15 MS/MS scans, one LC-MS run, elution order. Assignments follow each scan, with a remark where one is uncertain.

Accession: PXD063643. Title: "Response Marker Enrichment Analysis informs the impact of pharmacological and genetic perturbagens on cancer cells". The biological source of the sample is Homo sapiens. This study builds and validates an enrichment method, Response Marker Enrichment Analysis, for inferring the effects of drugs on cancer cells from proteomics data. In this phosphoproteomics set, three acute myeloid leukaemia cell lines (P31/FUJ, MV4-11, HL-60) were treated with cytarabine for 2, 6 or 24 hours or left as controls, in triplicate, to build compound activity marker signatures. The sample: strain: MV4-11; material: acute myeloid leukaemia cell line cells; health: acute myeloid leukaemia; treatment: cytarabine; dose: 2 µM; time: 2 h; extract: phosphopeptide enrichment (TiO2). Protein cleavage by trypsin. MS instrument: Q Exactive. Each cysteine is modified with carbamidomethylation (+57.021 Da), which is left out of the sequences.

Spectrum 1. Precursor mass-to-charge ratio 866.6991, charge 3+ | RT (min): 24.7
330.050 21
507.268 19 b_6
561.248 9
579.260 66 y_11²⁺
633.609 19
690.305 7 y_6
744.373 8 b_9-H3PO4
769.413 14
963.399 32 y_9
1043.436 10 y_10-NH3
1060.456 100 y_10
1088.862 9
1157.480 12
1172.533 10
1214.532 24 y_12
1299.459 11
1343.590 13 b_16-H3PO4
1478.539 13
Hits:
* AAGLGHPAS(+79.97)PGGSEDGPPGSEEEDAAR | 0.80
* AAGLGHPASPGGS(+79.97)EDGPPGSEEEDAAR | 0.10
These differ only in where the modification sits.
Observed mass: 2597.075 Da

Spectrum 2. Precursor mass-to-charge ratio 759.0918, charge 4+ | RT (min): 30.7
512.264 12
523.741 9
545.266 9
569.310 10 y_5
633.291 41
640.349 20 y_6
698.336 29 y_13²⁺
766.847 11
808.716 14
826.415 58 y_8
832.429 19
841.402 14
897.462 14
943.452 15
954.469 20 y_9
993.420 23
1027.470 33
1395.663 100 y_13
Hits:
* GEDLVGS(+79.97)LN(+0.98)GGHANVHPSQEQGEALSGHR | 0.45
* GEDLVGS(+79.97)LNGGHAN(+0.98)VHPSQEQGEALSGHR | 0.10
* something unlisted | 0.45
Observed mass: 3032.338 Da

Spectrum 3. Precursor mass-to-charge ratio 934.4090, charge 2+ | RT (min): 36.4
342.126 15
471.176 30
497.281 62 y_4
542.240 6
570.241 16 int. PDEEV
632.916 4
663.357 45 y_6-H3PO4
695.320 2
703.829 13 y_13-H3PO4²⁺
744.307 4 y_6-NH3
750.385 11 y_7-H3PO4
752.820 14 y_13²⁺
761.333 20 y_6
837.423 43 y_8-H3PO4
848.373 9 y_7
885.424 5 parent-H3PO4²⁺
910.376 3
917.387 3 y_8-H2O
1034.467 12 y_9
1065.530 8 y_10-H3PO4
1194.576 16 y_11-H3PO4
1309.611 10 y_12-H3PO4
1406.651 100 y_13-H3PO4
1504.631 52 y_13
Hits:
* SYIPDEEVSSPS(+79.97)PPQR | 0.99
Monoisotopic mass: 1866.8037 Da; Backbone bonds with an ion: 5 of 15; Observed mass: 1866.803 Da; Order not shown by the fragments: S1-I3, P4-E7, V8-S9, P11-S12, P13-R16

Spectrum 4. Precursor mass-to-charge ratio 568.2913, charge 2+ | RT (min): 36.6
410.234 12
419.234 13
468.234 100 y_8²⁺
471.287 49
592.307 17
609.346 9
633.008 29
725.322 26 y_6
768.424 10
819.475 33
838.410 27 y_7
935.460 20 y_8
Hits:
* SLPLSS(+79.97)PNIK | 0.65
* SLPLS(+79.97)SPNIK | 0.25
These differ only in where the modification sits.
Observed mass: 1134.568 Da

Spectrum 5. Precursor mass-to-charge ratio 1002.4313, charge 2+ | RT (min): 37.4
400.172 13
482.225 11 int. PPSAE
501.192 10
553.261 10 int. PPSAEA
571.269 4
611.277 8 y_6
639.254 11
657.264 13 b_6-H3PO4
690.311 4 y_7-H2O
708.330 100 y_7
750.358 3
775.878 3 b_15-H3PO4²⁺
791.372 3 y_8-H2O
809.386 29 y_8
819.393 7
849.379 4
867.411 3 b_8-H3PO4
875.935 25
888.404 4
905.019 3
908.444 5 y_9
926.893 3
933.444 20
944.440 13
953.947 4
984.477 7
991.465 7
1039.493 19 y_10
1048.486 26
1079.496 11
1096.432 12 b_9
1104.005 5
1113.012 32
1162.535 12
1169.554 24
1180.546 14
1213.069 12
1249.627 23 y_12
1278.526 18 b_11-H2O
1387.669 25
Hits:
* FHDTSS(+79.97)PLMVTPPSAEAH | 0.70
* FHDTS(+79.97)SPLMVTPPSAEAH | 0.10
* FHDT(+79.97)SSPLMVTPPSAEAH | 0.10
These differ only in where the modification sits.
Observed mass: 2002.848 Da

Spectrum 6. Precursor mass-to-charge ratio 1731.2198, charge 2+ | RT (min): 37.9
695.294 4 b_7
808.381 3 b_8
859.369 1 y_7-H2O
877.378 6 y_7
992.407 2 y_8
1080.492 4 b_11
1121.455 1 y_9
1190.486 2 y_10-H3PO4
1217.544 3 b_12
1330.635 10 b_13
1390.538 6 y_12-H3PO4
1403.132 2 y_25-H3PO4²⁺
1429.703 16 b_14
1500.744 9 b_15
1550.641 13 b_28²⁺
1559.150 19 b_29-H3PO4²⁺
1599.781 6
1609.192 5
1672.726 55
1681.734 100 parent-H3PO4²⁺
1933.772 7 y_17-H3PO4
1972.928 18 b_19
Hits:
* CGSGPVHISGQHLVAVEEDAES(+79.97)EDEEEEDVK as its M+1 isotope | 0.99
Monoisotopic mass: 3459.4297 Da; Backbone bonds with an ion: 12 of 30; Observed mass: 3460.425 Da (M+1 peak); Order not shown by the fragments: C1-H7, S9-Q11, V16-D19, A20-S22, D29-K31

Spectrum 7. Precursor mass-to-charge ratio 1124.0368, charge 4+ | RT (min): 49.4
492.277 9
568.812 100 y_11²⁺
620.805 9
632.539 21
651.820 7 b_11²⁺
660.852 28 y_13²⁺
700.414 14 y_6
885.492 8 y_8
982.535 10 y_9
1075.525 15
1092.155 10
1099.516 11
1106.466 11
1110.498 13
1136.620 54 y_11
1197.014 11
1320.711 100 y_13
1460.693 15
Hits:
* RFEHGSPSYIQVTS(+79.97)PLSQQVQTQS(+79.97)PTQPSPGPGQALQNVR as its M+1 isotope | 0.15
* RFEHGS(+79.97)PSYIQVTSPLSQQVQTQS(+79.97)PTQPSPGPGQALQNVR as its M+1 isotope | 0.05
* RFEHGS(+79.97)PSYIQVTS(+79.97)PLSQQVQTQSPTQPSPGPGQALQNVR as its M+1 isotope | 0.05
* something unlisted | 0.75
These differ only in where the modification sits.
Observed mass: 4492.118 Da (M+1 peak)

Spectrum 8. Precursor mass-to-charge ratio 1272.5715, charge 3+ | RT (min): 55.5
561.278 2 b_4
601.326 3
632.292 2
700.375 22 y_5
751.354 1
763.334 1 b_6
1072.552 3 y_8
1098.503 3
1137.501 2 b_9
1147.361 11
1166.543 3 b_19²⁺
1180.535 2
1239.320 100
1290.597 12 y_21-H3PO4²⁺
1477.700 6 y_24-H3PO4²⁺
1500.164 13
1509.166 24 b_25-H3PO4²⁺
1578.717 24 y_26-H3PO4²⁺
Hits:
* LYFHSDTCLPLRPQEMEVDS(+79.97)EDEKDPEWLR as its M+1 isotope | 0.60
* something unlisted | 0.40
Observed mass: 3814.693 Da (M+1 peak)

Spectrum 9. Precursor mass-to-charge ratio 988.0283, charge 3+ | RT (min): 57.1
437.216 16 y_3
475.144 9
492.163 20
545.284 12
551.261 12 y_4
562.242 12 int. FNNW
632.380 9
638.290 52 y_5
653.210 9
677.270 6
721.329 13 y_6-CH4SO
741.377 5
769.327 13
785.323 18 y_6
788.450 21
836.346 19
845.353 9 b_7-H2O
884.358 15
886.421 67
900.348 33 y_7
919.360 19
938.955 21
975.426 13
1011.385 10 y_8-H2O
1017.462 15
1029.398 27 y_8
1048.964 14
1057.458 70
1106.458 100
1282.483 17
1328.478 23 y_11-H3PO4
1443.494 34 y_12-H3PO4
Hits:
* SVDFNNWKDWEDDS(+79.97)DEDM(+15.99)SNFDR | 0.70
* S(+79.97)VDFNNWKDWEDDSDEDM(+15.99)SNFDR | 0.20
These differ only in where the modification sits.
Observed mass: 2961.063 Da

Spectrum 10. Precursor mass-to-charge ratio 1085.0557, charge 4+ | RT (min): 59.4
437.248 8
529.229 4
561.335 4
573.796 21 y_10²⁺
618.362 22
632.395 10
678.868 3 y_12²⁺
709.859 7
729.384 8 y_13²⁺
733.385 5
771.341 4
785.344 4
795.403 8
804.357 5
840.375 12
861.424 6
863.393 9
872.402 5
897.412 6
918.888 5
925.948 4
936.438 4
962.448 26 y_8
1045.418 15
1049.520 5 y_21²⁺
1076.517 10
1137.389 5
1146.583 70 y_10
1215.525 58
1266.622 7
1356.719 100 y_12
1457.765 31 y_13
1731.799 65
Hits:
* LCVLVLM(+15.99)LLHTVVS(+79.97)FSSNQGGGGLGLETLPALEEGLTREE as its M+2 isotope | 0.15
* LCVLVLM(+15.99)LLHT(+79.97)VVSFSSNQGGGGLGLETLPALEEGLTREE as its M+2 isotope | 0.10
* LCVLVLM(+15.99)LLHTVVSFS(+79.97)SNQGGGGLGLETLPALEEGLTREE as its M+2 isotope | 0.10
* LCVLVLM(+15.99)LLHTVVSFSS(+79.97)NQGGGGLGLETLPALEEGLTREE as its M+2 isotope | 0.10
* something unlisted | 0.55
These differ only in where the modification sits.
Observed mass: 4336.194 Da (M+2 peak)

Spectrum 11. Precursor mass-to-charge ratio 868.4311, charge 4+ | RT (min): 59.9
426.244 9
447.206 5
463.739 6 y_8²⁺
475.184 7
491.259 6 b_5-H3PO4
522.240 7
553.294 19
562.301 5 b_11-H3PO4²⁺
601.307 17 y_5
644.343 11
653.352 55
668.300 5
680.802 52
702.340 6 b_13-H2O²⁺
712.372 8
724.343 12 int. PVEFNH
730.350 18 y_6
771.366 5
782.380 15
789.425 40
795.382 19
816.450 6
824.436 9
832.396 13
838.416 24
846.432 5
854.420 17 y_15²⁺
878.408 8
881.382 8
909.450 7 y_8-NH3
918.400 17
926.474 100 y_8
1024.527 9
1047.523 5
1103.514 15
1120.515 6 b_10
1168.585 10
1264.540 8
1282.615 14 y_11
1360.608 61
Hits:
* S(+79.97)PPVQPHTPVTISLGTAPSLQNNQPVEFNHAI | 0.70
* SPPVQPHT(+79.97)PVTISLGTAPSLQNNQPVEFNHAI | 0.15
These differ only in where the modification sits.
Observed mass: 3469.695 Da

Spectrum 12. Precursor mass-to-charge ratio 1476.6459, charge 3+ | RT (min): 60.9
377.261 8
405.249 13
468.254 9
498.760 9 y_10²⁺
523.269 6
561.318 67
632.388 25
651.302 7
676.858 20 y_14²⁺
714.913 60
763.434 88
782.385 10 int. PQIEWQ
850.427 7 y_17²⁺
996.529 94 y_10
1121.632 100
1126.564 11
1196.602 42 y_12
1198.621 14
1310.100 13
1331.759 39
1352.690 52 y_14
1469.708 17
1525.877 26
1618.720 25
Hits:
* LSNPQIEWQNSTIDS(+79.97)EDGEQFDNMTDGVAEPMHGSLAGVK as its M+1 isotope | 0.20
* LSNPQIEWQNS(+79.97)TIDSEDGEQFDNMTDGVAEPMHGSLAGVK as its M+1 isotope | 0.15
* LS(+79.97)NPQIEWQNSTIDSEDGEQFDNMTDGVAEPMHGSLAGVK as its M+1 isotope | 0.10
* LSNPQIEWQNST(+79.97)IDSEDGEQFDNMTDGVAEPMHGSLAGVK as its M+1 isotope | 0.10
* something unlisted | 0.45
These differ only in where the modification sits.
Observed mass: 4426.916 Da (M+1 peak)

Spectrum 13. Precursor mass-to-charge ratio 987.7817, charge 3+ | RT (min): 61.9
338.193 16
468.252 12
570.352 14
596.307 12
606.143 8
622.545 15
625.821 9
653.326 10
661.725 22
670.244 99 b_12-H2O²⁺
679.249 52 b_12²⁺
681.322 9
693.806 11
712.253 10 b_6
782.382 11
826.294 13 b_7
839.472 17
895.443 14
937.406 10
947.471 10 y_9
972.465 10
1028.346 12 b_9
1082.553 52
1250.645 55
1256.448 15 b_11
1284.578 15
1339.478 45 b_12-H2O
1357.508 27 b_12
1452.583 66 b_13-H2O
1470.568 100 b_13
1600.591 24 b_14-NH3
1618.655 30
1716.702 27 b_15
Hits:
* HDSEQDNSDNNTIFVQGLGENVTIESV | 0.90
Monoisotopic mass: 2960.3272 Da; Backbone bonds with an ion: 8 of 26; Observed mass: 2960.323 Da; Order not shown by the fragments: H1-D6, S8-D9, F14-V15, Q16-L18, G19-V27

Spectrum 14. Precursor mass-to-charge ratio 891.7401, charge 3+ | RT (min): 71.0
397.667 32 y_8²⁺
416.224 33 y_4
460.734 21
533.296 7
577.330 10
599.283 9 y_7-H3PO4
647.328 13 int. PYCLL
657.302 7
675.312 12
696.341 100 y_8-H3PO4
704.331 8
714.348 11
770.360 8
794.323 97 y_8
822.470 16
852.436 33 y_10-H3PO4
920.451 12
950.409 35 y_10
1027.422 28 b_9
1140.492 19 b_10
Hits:
* SGFSDPYCLLGIEQGVGVPGGS(+79.97)PGSR | 0.60
* something unlisted | 0.40
Observed mass: 2672.198 Da

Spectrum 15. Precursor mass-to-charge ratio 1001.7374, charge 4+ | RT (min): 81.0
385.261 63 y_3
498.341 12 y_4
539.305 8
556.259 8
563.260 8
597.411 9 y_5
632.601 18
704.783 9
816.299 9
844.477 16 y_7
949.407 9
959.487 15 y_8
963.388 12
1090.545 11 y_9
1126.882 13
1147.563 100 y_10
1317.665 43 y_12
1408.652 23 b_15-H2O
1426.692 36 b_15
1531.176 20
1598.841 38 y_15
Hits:
* GLVGGQEEASQEAGLPAGAGPS(+79.97)P(+15.99)TFPALGIGMDSCVIPLR as its M+1 isotope | 0.30
* GLVGGQEEASQEAGLPAGAGP(+15.99)S(+79.97)PTFPALGIGMDSCVIPLR as its M+1 isotope | 0.30
* GLVGGQEEASQEAGLP(+15.99)AGAGPS(+79.97)PTFPALGIGMDSCVIPLR as its M+1 isotope | 0.30
These differ only in where the modification sits.
Observed mass: 4002.920 Da (M+1 peak)